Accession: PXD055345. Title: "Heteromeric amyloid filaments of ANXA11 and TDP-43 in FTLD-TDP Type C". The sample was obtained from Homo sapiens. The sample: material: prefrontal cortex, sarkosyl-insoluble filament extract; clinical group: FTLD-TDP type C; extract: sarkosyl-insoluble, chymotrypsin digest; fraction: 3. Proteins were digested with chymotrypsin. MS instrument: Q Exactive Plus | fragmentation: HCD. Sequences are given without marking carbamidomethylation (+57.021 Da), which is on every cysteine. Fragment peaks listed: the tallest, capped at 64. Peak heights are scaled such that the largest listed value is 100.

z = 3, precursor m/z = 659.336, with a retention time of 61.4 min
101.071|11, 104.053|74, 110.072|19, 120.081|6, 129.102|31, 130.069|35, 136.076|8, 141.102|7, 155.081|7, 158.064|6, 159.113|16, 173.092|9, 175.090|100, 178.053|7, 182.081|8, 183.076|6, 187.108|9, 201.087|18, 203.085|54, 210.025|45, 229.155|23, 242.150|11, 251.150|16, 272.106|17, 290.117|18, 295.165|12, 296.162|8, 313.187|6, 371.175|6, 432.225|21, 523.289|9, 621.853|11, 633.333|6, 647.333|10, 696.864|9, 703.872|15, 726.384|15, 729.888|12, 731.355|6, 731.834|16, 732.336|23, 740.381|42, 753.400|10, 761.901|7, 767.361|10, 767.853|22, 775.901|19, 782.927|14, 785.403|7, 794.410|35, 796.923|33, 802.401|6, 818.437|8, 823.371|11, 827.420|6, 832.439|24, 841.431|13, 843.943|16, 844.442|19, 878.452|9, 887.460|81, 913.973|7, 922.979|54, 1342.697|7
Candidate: MASVETDRGVKEQLHLY
Conf.: confident
Modified residues: none
Monoisotopic mass: 1974.9833 Da
Bonds covered: 10 of 16
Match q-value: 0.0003
Source protein: NF-kappa-B inhibitor-interacting Ras-like protein 1 (NKIRAS1, Q9NYS0)
Location: 44-60
Taxon: Homo sapiens
Explained peaks: [(101.071, "imm. Q"), (104.053, "imm. M"), (110.072, "imm. H"), (136.076, "imm. Y"), (159.113, "internal-SV-CO"), (175.090, "a2"), (182.081, "y1"), (187.108, "internal-SV"), (203.085, "b2"), (242.150, "internal-QL"), (251.150, "internal-LH"), (272.106, "b3-H2O"), (290.117, "b3"), (295.165, "y2"), (371.175, "b4-H2O"), (432.225, "y3"), (621.853, "y10^2"), (729.888, "y12^2"), (785.403, "y13-H2O^2"), (794.410, "y13^2"), (802.401, "y6"), (843.943, "y14^2"), (844.442, "y14^2 13C"), (878.452, "y15-H2O^2"), (887.460, "y15^2"), (913.973, "y16-H2O^2"), (922.979, "y16^2")]